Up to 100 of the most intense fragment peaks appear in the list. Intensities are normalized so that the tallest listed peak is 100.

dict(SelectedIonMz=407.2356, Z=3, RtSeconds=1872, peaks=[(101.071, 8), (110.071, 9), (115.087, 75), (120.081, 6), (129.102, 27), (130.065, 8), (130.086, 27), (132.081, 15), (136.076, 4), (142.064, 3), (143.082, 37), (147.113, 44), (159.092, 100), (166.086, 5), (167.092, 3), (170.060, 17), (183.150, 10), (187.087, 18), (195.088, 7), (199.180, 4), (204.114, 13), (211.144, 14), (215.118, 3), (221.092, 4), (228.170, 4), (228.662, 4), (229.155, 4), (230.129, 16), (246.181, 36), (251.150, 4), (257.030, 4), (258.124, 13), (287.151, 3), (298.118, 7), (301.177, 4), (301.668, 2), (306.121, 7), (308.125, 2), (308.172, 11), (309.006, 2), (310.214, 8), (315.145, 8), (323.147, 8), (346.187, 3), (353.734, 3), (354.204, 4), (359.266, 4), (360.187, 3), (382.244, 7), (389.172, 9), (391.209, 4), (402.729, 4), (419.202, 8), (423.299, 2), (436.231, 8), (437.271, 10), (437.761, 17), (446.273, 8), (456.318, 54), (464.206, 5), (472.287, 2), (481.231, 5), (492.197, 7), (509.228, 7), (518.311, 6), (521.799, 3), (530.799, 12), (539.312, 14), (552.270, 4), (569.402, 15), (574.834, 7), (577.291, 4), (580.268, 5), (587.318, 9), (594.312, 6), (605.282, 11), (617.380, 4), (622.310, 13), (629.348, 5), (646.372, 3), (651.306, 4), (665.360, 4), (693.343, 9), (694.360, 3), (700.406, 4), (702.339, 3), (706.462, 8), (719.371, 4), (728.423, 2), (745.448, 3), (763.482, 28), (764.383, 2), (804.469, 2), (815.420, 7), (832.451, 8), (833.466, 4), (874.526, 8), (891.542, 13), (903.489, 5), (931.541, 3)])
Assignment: AAWQGHLPIVK [0.99]
Elemental formula: C58H90N16O13; Calculated mass: 1218.6873 Da; Precursor error: -1.9 ppm; Share of listed intensity explained: 68%; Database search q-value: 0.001; Species: Homo sapiens; Termini: one end was not made by the enzyme
Peak annotations: [(101.07, "Imm-Q"), (110.07, "Imm-H"), (115.09, "a2"), (129.10, "y1-H2O"), (130.09, "y1-NH3"), (143.08, "b2"), (147.11, "y1"), (159.09, "Imm-W"), (167.09, "internal GH-CO"), (183.15, "internal LP-CO"), (195.09, "internal GH"), (211.14, "internal LP"), (228.17, "y2-H2O"), (228.66, "y4++"), (229.16, "y2-NH3"), (230.13, "internal AW-CO"), (246.18, "y2"), (251.15, "internal HL"), (258.12, "internal AW"), (287.15, "internal WQ-CO"), (308.17, "internal GHL"), (310.21, "internal PIV"), (315.15, "internal WQ"), (323.15, "internal QGH"), (353.73, "y6++"), (359.27, "y3"), (382.24, "y7++"), (423.30, "internal LPIV"), (436.23, "internal QGHL"), (437.76, "y8-NH3++"), (446.27, "y8++"), (456.32, "y4"), (509.23, "internal WQGH"), (530.80, "y9-NH3++"), (539.31, "y9++"), (569.40, "y5"), (574.83, "y10++"), (651.31, "b6"), (706.46, "y6"), (763.48, "y7"), (764.38, "b7"), (891.54, "y8")]

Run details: The sample was taken from Homo sapiens. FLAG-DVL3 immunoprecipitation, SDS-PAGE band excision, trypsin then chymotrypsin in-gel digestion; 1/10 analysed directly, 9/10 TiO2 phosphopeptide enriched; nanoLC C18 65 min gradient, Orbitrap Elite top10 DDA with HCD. Proteolysis was carried out with trypsin. MS/MS on LTQ Orbitrap Elite, fragmentation by HCD.